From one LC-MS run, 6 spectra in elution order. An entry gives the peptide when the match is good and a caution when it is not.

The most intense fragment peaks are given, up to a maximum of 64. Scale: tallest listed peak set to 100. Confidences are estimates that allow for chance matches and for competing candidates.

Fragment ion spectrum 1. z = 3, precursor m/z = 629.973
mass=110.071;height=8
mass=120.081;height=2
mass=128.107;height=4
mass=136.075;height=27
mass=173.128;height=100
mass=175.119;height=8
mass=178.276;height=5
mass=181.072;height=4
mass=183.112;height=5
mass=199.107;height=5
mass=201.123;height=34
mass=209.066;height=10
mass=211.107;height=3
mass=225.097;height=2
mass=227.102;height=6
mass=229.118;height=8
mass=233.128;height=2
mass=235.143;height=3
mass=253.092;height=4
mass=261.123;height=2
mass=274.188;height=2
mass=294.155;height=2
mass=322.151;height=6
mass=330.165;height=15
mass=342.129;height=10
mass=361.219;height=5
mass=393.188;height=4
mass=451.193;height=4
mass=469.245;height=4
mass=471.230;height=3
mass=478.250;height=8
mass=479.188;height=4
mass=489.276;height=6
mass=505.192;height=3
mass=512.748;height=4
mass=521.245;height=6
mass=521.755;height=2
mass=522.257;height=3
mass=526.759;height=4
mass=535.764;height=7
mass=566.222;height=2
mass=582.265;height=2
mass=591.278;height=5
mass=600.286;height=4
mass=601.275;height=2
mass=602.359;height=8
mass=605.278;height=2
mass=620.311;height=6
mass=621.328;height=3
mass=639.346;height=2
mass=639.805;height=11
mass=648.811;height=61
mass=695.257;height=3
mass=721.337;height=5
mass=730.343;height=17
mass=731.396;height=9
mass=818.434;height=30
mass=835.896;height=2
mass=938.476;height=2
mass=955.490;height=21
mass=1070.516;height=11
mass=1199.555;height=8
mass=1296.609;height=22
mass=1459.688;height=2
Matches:
* SIEVYPEDHSELQSVR [very high, 99%]
Matched intensity: 86%; Protein match: Dystroglycan 1 (DAG1, Q14118)
Annotation:
mass=110.071;height=8 = Imm-H
mass=120.081;height=2 = ?
mass=128.107;height=4 = ?
mass=136.075;height=27 = Imm-Y
mass=173.128;height=100 = a2
mass=175.119;height=8 = y1
mass=178.276;height=5 = ?
mass=181.072;height=4 = ?
mass=183.112;height=5 = b2-H2O
mass=199.107;height=5 = int. PE-CO
mass=201.123;height=34 = b2
mass=209.066;height=10 = ?
mass=211.107;height=3 = int. EV-H2O
mass=225.097;height=2 = int. HS
mass=227.102;height=6 = int. PE
mass=229.118;height=8 = int. EV
mass=233.128;height=2 = int. YP-CO
mass=235.143;height=3 = ?
mass=253.092;height=4 = int. DH
mass=261.123;height=2 = int. YP
mass=274.188;height=2 = y2
mass=294.155;height=2 = ?
mass=322.151;height=6 = ?
mass=330.165;height=15 = b3
mass=342.129;height=10 = int. PED
mass=361.219;height=5 = y3
mass=393.188;height=4 = ?
mass=451.193;height=4 = ?
mass=469.245;height=4 = y8-H2O++
mass=471.230;height=3 = ?
mass=478.250;height=8 = y8++
mass=479.188;height=4 = int. PEDH
mass=489.276;height=6 = y4
mass=505.192;height=3 = int. YPED
mass=512.748;height=4 = ?
mass=521.245;height=6 = ?
mass=521.755;height=2 = ?
mass=522.257;height=3 = ?
mass=526.759;height=4 = y9-H2O++
mass=535.764;height=7 = y9++
mass=566.222;height=2 = int. PEDHS
mass=582.265;height=2 = ?
mass=591.278;height=5 = y10-H2O++
mass=600.286;height=4 = y10++
mass=601.275;height=2 = ?
mass=602.359;height=8 = y5
mass=605.278;height=2 = ?
mass=620.311;height=6 = ?
mass=621.328;height=3 = ?
mass=639.346;height=2 = ?
mass=639.805;height=11 = y11-H2O++
mass=648.811;height=61 = y11++
mass=695.257;height=3 = int. PEDHSE
mass=721.337;height=5 = y12-H2O++
mass=730.343;height=17 = y12++
mass=731.396;height=9 = y6
mass=818.434;height=30 = y7
mass=835.896;height=2 = ?
mass=938.476;height=2 = y8-NH3
mass=955.490;height=21 = y8
mass=1070.516;height=11 = y9
mass=1199.555;height=8 = y10
mass=1296.609;height=22 = y11
mass=1459.688;height=2 = y12

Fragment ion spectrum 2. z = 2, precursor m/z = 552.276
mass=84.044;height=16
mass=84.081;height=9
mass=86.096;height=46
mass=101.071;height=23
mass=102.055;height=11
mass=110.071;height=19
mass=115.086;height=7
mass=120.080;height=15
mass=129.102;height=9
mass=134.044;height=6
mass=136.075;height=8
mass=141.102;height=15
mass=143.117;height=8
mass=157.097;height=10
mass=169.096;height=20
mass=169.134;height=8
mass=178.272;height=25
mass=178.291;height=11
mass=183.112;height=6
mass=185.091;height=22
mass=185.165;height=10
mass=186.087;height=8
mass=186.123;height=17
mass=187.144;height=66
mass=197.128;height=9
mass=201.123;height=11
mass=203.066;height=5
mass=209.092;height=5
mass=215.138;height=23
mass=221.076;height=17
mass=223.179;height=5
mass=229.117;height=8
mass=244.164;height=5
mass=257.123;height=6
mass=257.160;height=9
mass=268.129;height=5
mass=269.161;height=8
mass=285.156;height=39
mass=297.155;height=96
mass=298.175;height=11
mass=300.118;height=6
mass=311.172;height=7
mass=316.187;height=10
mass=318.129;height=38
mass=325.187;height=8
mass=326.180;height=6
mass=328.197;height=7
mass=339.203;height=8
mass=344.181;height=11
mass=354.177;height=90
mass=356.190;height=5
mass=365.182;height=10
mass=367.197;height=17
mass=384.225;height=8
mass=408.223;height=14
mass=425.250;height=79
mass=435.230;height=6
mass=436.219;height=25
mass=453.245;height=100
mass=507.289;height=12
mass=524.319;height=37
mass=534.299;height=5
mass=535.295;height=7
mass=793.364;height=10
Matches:
* TITLEVEPSD [moderate, 65%]
Annotation:
mass=84.044;height=16 = Imm-E-H2O
mass=84.081;height=9 = ?
mass=86.096;height=46 = Imm-L/I
mass=101.071;height=23 = ?
mass=102.055;height=11 = Imm-E
mass=110.071;height=19 = ?
mass=115.086;height=7 = ?
mass=120.080;height=15 = ?
mass=129.102;height=9 = ?
mass=134.044;height=6 = y1
mass=136.075;height=8 = ?
mass=141.102;height=15 = ?
mass=143.117;height=8 = ?
mass=157.097;height=10 = ?
mass=169.096;height=20 = ?
mass=169.134;height=8 = ?
mass=178.272;height=25 = ?
mass=178.291;height=11 = ?
mass=183.112;height=6 = ?
mass=185.091;height=22 = ?
mass=185.165;height=10 = ?
mass=186.087;height=8 = ?
mass=186.123;height=17 = ?
mass=187.144;height=66 = a2
mass=197.128;height=9 = b2-H2O
mass=201.123;height=11 = ?
mass=203.066;height=5 = y2-H2O
mass=209.092;height=5 = ?
mass=215.138;height=23 = b2
mass=221.076;height=17 = y2
mass=223.179;height=5 = ?
mass=229.117;height=8 = ?
mass=244.164;height=5 = ?
mass=257.123;height=6 = ?
mass=257.160;height=9 = ?
mass=268.129;height=5 = ?
mass=269.161;height=8 = ?
mass=285.156;height=39 = ?
mass=297.155;height=96 = ?
mass=298.175;height=11 = b3-H2O
mass=300.118;height=6 = y3-H2O
mass=311.172;height=7 = ?
mass=316.187;height=10 = b3
mass=318.129;height=38 = y3
mass=325.187;height=8 = ?
mass=326.180;height=6 = ?
mass=328.197;height=7 = ?
mass=339.203;height=8 = ?
mass=344.181;height=11 = int. TLE
mass=354.177;height=90 = ?
mass=356.190;height=5 = ?
mass=365.182;height=10 = ?
mass=367.197;height=17 = ?
mass=384.225;height=8 = ?
mass=408.223;height=14 = ?
mass=425.250;height=79 = ?
mass=435.230;height=6 = ?
mass=436.219;height=25 = ?
mass=453.245;height=100 = ?
mass=507.289;height=12 = ?
mass=524.319;height=37 = ?
mass=534.299;height=5 = ?
mass=535.295;height=7 = ?
mass=793.364;height=10 = ?

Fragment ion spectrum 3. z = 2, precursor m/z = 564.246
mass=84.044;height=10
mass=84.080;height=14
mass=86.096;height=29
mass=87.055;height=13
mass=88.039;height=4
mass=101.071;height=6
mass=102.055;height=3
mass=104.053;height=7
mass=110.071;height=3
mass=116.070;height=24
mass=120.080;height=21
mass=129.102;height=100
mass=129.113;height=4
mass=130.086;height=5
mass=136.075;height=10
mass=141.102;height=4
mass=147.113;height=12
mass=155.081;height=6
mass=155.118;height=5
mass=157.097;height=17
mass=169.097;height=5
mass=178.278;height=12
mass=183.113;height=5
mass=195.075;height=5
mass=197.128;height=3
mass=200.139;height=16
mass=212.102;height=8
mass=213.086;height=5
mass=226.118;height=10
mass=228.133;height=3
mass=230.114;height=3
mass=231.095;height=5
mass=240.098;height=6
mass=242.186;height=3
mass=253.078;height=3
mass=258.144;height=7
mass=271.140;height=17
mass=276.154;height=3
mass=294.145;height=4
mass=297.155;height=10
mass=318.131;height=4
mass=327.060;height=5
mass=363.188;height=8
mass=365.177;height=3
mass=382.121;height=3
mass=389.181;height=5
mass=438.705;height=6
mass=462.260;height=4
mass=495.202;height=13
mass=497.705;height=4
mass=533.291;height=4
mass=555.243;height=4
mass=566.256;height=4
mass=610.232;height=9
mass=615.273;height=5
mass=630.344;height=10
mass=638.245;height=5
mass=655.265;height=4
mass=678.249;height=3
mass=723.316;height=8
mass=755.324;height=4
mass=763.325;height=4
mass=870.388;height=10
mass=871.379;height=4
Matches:
* QEFLDIEDP with a sodium ion in place of a proton (+21.982 Da) (unlocalised) [high, 90%]
Protein match: Metalloproteinase inhibitor 2 (TIMP2, P16035)
Annotation:
mass=84.044;height=10 = Imm-E-H2O
mass=84.080;height=14 = ?
mass=86.096;height=29 = Imm-L/I
mass=87.055;height=13 = ?
mass=88.039;height=4 = Imm-D
mass=101.071;height=6 = a1
mass=102.055;height=3 = Imm-E
mass=104.053;height=7 = ?
mass=110.071;height=3 = ?
mass=116.070;height=24 = y1
mass=120.080;height=21 = Imm-F
mass=129.102;height=100 = ?
mass=129.113;height=4 = ?
mass=130.086;height=5 = ?
mass=136.075;height=10 = ?
mass=141.102;height=4 = ?
mass=147.113;height=12 = ?
mass=155.081;height=6 = ?
mass=155.118;height=5 = ?
mass=157.097;height=17 = ?
mass=169.097;height=5 = ?
mass=178.278;height=12 = ?
mass=183.113;height=5 = ?
mass=195.075;height=5 = ?
mass=197.128;height=3 = ?
mass=200.139;height=16 = ?
mass=212.102;height=8 = ?
mass=213.086;height=5 = y2-H2O
mass=226.118;height=10 = ?
mass=228.133;height=3 = ?
mass=230.114;height=3 = a2
mass=231.095;height=5 = y2
mass=240.098;height=6 = b2-H2O
mass=242.186;height=3 = ?
mass=253.078;height=3 = ?
mass=258.144;height=7 = ?
mass=271.140;height=17 = ?
mass=276.154;height=3 = ?
mass=294.145;height=4 = ?
mass=297.155;height=10 = ?
mass=318.131;height=4 = ?
mass=327.060;height=5 = ?
mass=363.188;height=8 = ?
mass=365.177;height=3 = ?
mass=382.121;height=3 = y3
mass=389.181;height=5 = ?
mass=438.705;height=6 = ?
mass=462.260;height=4 = ?
mass=495.202;height=13 = y4
mass=497.705;height=4 = ?
mass=533.291;height=4 = ?
mass=555.243;height=4 = parent-H2O++
mass=566.256;height=4 = ?
mass=610.232;height=9 = y5
mass=615.273;height=5 = b5-H2O
mass=630.344;height=10 = ?
mass=638.245;height=5 = ?
mass=655.265;height=4 = ?
mass=678.249;height=3 = ?
mass=723.316;height=8 = y6
mass=755.324;height=4 = ?
mass=763.325;height=4 = ?
mass=870.388;height=10 = y7
mass=871.379;height=4 = ?

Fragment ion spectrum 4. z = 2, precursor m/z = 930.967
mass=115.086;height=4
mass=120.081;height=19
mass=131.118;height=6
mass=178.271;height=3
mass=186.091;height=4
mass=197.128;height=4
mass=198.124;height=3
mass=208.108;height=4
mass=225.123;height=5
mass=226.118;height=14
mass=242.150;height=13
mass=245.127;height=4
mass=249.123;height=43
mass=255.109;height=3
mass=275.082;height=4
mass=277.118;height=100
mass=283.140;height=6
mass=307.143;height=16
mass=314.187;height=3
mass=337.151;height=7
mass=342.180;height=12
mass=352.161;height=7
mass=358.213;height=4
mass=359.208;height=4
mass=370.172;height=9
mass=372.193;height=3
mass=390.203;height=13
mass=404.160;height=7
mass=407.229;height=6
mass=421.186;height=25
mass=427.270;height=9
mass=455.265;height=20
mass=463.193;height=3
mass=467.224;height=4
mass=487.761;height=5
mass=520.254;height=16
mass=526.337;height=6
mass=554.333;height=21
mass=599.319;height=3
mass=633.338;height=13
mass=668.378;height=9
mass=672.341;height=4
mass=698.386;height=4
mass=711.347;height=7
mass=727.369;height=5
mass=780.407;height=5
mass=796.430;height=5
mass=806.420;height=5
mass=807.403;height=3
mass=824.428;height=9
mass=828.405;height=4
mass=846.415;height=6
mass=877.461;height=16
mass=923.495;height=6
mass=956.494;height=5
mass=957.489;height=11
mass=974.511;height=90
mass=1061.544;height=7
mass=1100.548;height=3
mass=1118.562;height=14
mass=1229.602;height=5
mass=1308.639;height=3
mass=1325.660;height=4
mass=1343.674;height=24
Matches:
* FEIQPQGSPPFLVNC(+57.02)K [very high, 99%]
Matched intensity: 81%; Protein match: Angiopoietin-related protein 4 (ANGPTL4, Q9BY76)
Annotation:
mass=115.086;height=4 = ?
mass=120.081;height=19 = Imm-F
mass=131.118;height=6 = ?
mass=178.271;height=3 = ?
mass=186.091;height=4 = ?
mass=197.128;height=4 = ?
mass=198.124;height=3 = int. QP-CO
mass=208.108;height=4 = ?
mass=225.123;height=5 = ?
mass=226.118;height=14 = int. QP
mass=242.150;height=13 = int. IQ
mass=245.127;height=4 = int. PF
mass=249.123;height=43 = a2
mass=255.109;height=3 = ?
mass=275.082;height=4 = int. NC(+57.02)
mass=277.118;height=100 = b2
mass=283.140;height=6 = int. PQG
mass=307.143;height=16 = y2
mass=314.187;height=3 = ?
mass=337.151;height=7 = ?
mass=342.180;height=12 = int. PPF
mass=352.161;height=7 = ?
mass=358.213;height=4 = int. PFL
mass=359.208;height=4 = ?
mass=370.172;height=9 = int. PQGS
mass=372.193;height=3 = b3-H2O
mass=390.203;height=13 = b3
mass=404.160;height=7 = y3-NH3
mass=407.229;height=6 = ?
mass=421.186;height=25 = y3
mass=427.270;height=9 = ?
mass=455.265;height=20 = int. PPFL
mass=463.193;height=3 = ?
mass=467.224;height=4 = int. PQGSP
mass=487.761;height=5 = y8++
mass=520.254;height=16 = y4
mass=526.337;height=6 = ?
mass=554.333;height=21 = int. PPFLV
mass=599.319;height=3 = ?
mass=633.338;height=13 = y5
mass=668.378;height=9 = int. PPFLVN
mass=672.341;height=4 = y12++
mass=698.386;height=4 = ?
mass=711.347;height=7 = ?
mass=727.369;height=5 = y13-H2O++
mass=780.407;height=5 = y6
mass=796.430;height=5 = ?
mass=806.420;height=5 = ?
mass=807.403;height=3 = ?
mass=824.428;height=9 = ?
mass=828.405;height=4 = ?
mass=846.415;height=6 = ?
mass=877.461;height=16 = y7
mass=923.495;height=6 = ?
mass=956.494;height=5 = ?
mass=957.489;height=11 = y8-NH3
mass=974.511;height=90 = y8
mass=1061.544;height=7 = y9
mass=1100.548;height=3 = y10-H2O
mass=1118.562;height=14 = y10
mass=1229.602;height=5 = y11-NH3
mass=1308.639;height=3 = ?
mass=1325.660;height=4 = y12-H2O
mass=1343.674;height=24 = y12

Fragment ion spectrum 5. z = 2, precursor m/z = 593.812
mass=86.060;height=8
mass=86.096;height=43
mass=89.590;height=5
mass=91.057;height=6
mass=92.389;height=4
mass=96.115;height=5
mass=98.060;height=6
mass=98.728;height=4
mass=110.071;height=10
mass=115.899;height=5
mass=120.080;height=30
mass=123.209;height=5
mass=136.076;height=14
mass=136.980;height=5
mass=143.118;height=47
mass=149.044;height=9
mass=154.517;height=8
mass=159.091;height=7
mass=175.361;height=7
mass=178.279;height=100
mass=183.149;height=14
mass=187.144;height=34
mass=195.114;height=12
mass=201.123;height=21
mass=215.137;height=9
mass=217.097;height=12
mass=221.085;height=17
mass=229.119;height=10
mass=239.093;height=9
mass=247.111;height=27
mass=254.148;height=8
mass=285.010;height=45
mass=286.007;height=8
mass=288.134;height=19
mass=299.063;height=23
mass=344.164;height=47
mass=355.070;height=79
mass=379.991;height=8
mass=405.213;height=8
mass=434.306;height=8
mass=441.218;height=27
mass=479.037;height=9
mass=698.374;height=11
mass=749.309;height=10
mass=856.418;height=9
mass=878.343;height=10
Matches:
* FSAVLVEPPPM [high, 85%]
Matched intensity: 26%; Protein match: Transcription intermediary factor 1-beta (TRIM28, Q13263)
Annotation:
mass=86.060;height=8 = ?
mass=86.096;height=43 = Imm-L/I
mass=89.590;height=5 = ?
mass=91.057;height=6 = ?
mass=92.389;height=4 = ?
mass=96.115;height=5 = ?
mass=98.060;height=6 = ?
mass=98.728;height=4 = ?
mass=110.071;height=10 = ?
mass=115.899;height=5 = ?
mass=120.080;height=30 = Imm-F
mass=123.209;height=5 = ?
mass=136.076;height=14 = ?
mass=136.980;height=5 = ?
mass=143.118;height=47 = ?
mass=149.044;height=9 = ?
mass=154.517;height=8 = ?
mass=159.091;height=7 = ?
mass=175.361;height=7 = ?
mass=178.279;height=100 = ?
mass=183.149;height=14 = ?
mass=187.144;height=34 = ?
mass=195.114;height=12 = ?
mass=201.123;height=21 = ?
mass=215.137;height=9 = ?
mass=217.097;height=12 = b2-H2O
mass=221.085;height=17 = ?
mass=229.119;height=10 = ?
mass=239.093;height=9 = ?
mass=247.111;height=27 = y2
mass=254.148;height=8 = ?
mass=285.010;height=45 = ?
mass=286.007;height=8 = ?
mass=288.134;height=19 = b3-H2O
mass=299.063;height=23 = ?
mass=344.164;height=47 = y3
mass=355.070;height=79 = ?
mass=379.991;height=8 = ?
mass=405.213;height=8 = b4
mass=434.306;height=8 = ?
mass=441.218;height=27 = y4
mass=479.037;height=9 = ?
mass=698.374;height=11 = ?
mass=749.309;height=10 = ?
mass=856.418;height=9 = ?
mass=878.343;height=10 = ?

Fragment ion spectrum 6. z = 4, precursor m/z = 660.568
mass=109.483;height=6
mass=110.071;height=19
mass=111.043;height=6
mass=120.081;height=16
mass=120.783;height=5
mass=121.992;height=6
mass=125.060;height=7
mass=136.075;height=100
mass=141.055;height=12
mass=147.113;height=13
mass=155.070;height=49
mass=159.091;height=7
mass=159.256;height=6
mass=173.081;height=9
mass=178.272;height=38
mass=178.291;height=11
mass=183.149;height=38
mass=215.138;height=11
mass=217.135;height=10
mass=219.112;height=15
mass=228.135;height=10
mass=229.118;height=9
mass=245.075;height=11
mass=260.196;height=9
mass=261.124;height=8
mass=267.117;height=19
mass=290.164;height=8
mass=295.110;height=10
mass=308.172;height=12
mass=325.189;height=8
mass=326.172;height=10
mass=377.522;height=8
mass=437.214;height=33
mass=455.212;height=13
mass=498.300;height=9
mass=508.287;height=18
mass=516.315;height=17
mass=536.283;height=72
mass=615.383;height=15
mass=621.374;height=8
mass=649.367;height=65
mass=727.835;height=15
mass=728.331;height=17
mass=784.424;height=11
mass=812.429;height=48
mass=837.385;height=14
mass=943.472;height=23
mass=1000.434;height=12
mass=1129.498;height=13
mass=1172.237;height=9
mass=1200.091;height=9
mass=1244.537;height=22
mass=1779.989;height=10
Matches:
* HGLEVIYMIEPIDEYC(+119.00)VQQLK [high, 90%]
Matched intensity: 67%; Protein match: Heat shock protein HSP 90-alpha (HSP90AA1, P07900)
Annotation:
mass=109.483;height=6 = ?
mass=110.071;height=19 = Imm-H
mass=111.043;height=6 = ?
mass=120.081;height=16 = ?
mass=120.783;height=5 = ?
mass=121.992;height=6 = ?
mass=125.060;height=7 = ?
mass=136.075;height=100 = Imm-Y
mass=141.055;height=12 = ?
mass=147.113;height=13 = y1
mass=155.070;height=49 = ?
mass=159.091;height=7 = ?
mass=159.256;height=6 = ?
mass=173.081;height=9 = ?
mass=178.272;height=38 = ?
mass=178.291;height=11 = ?
mass=183.149;height=38 = ?
mass=215.138;height=11 = ?
mass=217.135;height=10 = ?
mass=219.112;height=15 = b4++
mass=228.135;height=10 = int. VQ
mass=229.118;height=9 = int. EV
mass=245.075;height=11 = int. DE
mass=260.196;height=9 = y2
mass=261.124;height=8 = ?
mass=267.117;height=19 = int. YM-CO
mass=290.164;height=8 = b3-H2O
mass=295.110;height=10 = int. YM
mass=308.172;height=12 = b3
mass=325.189;height=8 = b6++
mass=326.172;height=10 = int. PID
mass=377.522;height=8 = ?
mass=437.214;height=33 = b4
mass=455.212;height=13 = int. EPID
mass=498.300;height=9 = y4-H2O
mass=508.287;height=18 = a5
mass=516.315;height=17 = y4
mass=536.283;height=72 = b5
mass=615.383;height=15 = y5
mass=621.374;height=8 = a6
mass=649.367;height=65 = b6
mass=727.835;height=15 = y11++
mass=728.331;height=17 = y11++ 13C
mass=784.424;height=11 = ?
mass=812.429;height=48 = b7
mass=837.385;height=14 = ?
mass=943.472;height=23 = b8
mass=1000.434;height=12 = ?
mass=1129.498;height=13 = y8
mass=1172.237;height=9 = ?
mass=1200.091;height=9 = ?
mass=1244.537;height=22 = y9
mass=1779.989;height=10 = ?

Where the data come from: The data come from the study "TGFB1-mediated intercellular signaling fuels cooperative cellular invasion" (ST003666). The sample was taken from Homo sapiens. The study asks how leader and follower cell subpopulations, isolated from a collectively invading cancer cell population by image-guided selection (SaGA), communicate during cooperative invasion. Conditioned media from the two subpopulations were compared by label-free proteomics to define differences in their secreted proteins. Digested with trypsin. How were the spectra acquired? On Thermo Orbitrap Fusion Lumos Tribrid, using HCD.